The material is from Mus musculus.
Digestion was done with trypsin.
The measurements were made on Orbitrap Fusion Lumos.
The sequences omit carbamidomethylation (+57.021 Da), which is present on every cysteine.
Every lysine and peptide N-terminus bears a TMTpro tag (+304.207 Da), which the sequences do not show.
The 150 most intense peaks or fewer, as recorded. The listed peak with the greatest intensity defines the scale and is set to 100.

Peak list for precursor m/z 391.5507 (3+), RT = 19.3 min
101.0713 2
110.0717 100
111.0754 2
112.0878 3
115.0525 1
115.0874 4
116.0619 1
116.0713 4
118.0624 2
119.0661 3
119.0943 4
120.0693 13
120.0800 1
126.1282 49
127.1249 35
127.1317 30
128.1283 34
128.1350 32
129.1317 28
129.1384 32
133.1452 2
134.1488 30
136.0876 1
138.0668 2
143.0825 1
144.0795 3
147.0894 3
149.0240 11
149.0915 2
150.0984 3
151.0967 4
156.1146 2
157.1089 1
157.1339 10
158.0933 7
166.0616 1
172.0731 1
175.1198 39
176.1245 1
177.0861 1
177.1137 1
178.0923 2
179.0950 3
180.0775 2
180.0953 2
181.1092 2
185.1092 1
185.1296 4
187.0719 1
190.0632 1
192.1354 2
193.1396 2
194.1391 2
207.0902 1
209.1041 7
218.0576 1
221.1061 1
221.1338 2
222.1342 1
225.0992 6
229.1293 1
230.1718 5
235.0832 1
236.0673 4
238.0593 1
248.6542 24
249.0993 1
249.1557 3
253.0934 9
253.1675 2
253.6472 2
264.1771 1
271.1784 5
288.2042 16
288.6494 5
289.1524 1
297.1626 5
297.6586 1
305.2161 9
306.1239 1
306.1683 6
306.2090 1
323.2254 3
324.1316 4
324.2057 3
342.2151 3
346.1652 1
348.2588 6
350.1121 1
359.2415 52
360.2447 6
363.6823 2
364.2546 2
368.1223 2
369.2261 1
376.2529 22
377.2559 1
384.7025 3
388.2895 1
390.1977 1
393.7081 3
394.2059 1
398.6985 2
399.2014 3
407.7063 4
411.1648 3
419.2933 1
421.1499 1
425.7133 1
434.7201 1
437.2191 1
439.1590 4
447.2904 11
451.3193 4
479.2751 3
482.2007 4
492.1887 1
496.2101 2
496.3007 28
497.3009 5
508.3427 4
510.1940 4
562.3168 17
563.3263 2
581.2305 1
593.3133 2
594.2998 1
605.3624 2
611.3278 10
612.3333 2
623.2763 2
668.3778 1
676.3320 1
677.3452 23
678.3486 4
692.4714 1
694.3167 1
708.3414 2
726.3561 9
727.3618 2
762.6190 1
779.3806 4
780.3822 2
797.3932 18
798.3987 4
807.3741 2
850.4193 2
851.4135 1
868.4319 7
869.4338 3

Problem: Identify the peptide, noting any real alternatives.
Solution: AADDHALR
ID confidence: very high

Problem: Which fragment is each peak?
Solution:
175.1198: y1
288.2042: y2
359.2415: y3
496.3007: y4
248.6542: y4++
611.3278: y5
306.1683: y5++
726.3561: y6
363.6823: y6++
797.3932: y7
399.2014: y7++
376.2529: b1
447.2904: b2
562.3168: b3
677.3452: b4
407.7063: b5++
157.1089: y1-H2O
158.0933: y1-NH3
271.1784: y2-NH3
342.2151: y3-NH3
479.2751: y4-NH3
593.3133: y5-H2O
594.2998: y5-NH3
297.1626: y5-H2O++
708.3414: y6-H2O
779.3806: y7-H2O
398.6985: b5-H2O++
348.2588: a1
419.2933: a2
157.1339: internal AL-CO
181.1092: internal HA-CO
185.1296: internal AL
187.0719: internal AD
209.1041: internal HA
225.0992: internal DH-CO
253.0934: internal DH
324.1316: internal DHA
368.1223: internal DDH
437.2191: internal DHAL
439.1590: internal ADDH
110.0717: H immonium
112.0878: R-NH3 immonium
305.2161: cleaved tag
126.1282: reporter ion
127.1249: reporter ion
127.1317: reporter ion
128.1283: reporter ion
128.1350: reporter ion
129.1317: reporter ion
129.1384: reporter ion
133.1452: reporter ion
134.1488: reporter ion
111.0754: H immonium M+1
176.1245: y1 M+1
249.1557: y4++ M+1
360.2447: y3 M+1
377.2559: b1 M+1
497.3009: y4 M+1
612.3333: y5 M+1
678.3486: b4 M+1
727.3618: y6 M+1
780.3822: y7-H2O M+1
798.3987: y7 M+1

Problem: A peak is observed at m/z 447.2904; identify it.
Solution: It is b2 at m/z 447.2904: the first 2 residues (AA), charge 1+.

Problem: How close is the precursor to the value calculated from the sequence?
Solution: By calculation the m/z is 391.5496, which means an error of +2.8 ppm.

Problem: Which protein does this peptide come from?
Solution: Dual specificity calcium/calmodulin-dependent 3',5'-cyclic nucleotide phosphodiesterase 1B (Pde1b, Q01065), residues 173 to 180.

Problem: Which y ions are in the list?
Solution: y1, y2, y3, y4, y5, y6 and y7.